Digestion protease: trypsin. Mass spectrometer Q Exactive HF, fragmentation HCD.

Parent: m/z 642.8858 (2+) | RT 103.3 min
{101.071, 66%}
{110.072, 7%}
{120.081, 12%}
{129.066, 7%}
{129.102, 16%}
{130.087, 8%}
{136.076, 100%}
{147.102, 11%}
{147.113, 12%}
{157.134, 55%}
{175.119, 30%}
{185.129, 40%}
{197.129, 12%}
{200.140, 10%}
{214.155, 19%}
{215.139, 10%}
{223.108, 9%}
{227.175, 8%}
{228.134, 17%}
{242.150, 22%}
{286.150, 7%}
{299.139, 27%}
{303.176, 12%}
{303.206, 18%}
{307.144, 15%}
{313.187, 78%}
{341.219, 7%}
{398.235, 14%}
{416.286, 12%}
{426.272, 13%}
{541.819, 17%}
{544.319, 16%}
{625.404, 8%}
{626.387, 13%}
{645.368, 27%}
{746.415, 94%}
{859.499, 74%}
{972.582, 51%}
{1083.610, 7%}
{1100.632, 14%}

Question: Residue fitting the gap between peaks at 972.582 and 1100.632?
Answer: The spacing comes out at 128.050. That corresponds to glutamine (Q), residue mass 128.059.

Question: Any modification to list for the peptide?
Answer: The answer is no.

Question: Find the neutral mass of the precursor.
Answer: 1283.757 Da; that is (m/z − 1.00728) times 2.

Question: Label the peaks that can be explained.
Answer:
  175.119 y(1) +R
  303.176 y(2) +Q
  544.319 y(4) +QL
  645.368 y(5) +T
  746.415 y(6) +T
  859.499 y(7) +L
  972.582 y(8) +L
  1100.632 y(9) +Q
  185.129 b(2) +AL
  313.187 b(3) +Q
  426.272 b(4) +L
  286.150 y(2)-NH3
  1083.610 y(9)-NH3
  541.819 y(9)-H2O++
  157.134 a(2)
  197.129 int. LT-H2O
  214.155 int. LQ-CO
  215.139 int. LT
  227.175 int. LL
  242.150 int. LQ
  101.071 Imm-Q

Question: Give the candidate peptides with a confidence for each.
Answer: ALQLLTTQLQR - 99%

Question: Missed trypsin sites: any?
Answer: There are none.

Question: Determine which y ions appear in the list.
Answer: y1, y2, y4, y5, y6, y7, y8 and y9.